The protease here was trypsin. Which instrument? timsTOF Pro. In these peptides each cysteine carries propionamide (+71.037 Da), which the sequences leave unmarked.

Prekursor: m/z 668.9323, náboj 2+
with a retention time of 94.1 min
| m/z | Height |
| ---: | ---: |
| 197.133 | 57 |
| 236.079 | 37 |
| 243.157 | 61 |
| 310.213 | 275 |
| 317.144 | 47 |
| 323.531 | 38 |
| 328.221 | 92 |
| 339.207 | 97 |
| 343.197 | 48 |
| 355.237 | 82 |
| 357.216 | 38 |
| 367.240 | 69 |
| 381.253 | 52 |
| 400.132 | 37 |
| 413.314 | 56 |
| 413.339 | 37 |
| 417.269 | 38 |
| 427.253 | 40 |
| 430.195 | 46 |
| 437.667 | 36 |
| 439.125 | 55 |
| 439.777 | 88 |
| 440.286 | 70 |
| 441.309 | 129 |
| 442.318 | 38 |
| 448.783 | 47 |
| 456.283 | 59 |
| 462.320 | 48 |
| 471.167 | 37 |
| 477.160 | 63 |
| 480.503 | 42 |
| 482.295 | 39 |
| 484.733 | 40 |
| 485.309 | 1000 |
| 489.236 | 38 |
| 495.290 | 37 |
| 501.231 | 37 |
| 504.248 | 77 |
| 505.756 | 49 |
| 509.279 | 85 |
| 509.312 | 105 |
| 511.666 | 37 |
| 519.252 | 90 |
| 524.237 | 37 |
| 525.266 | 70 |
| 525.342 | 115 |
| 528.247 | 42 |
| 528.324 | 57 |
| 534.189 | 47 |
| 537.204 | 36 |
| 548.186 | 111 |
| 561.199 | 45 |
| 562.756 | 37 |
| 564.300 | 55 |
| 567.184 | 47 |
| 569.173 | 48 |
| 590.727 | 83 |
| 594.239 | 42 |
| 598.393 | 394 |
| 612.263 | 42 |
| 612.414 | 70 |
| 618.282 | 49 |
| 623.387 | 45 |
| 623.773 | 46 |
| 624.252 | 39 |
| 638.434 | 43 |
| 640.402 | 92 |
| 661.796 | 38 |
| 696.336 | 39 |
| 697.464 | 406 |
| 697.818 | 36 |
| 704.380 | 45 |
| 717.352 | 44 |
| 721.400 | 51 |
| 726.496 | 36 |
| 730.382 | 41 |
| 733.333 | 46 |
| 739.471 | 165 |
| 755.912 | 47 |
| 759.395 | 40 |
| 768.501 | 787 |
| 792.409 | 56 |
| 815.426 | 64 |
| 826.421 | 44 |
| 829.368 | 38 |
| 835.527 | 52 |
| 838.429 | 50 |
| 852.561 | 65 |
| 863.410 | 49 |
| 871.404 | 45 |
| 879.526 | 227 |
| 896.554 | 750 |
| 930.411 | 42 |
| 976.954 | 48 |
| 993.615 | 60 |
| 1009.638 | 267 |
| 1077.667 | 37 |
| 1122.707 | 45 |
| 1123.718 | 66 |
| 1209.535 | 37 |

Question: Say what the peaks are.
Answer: b3-H2O+ 310.213; b3+ 328.221; internal LLQ 355.237; internal AVLP 381.253; a4+ 413.314; b4+ 441.309; y8++ 448.783; internal TLLQ 456.283; y4+ 485.309; y5+ 598.393; b6-NH3+ 623.387; b6+ 640.402; y6+ 697.464; b7+ 739.471; y7+ 768.501; b8-NH3+ 835.527; b8+ 852.561; y8-NH3+ 879.526; y8+ 896.554; y9+ 1009.638; b10+ 1077.667; y10+ 1122.707

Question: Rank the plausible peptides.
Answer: LTLLQAVLPQIK
P(correct): 0.99

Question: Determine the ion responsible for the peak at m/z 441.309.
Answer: The signal at m/z 441.309 corresponds to b4+, namely the first 4 residues (LTLL), charge 1+.

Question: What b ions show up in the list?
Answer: b3, b4, b6, b7, b8 and b10.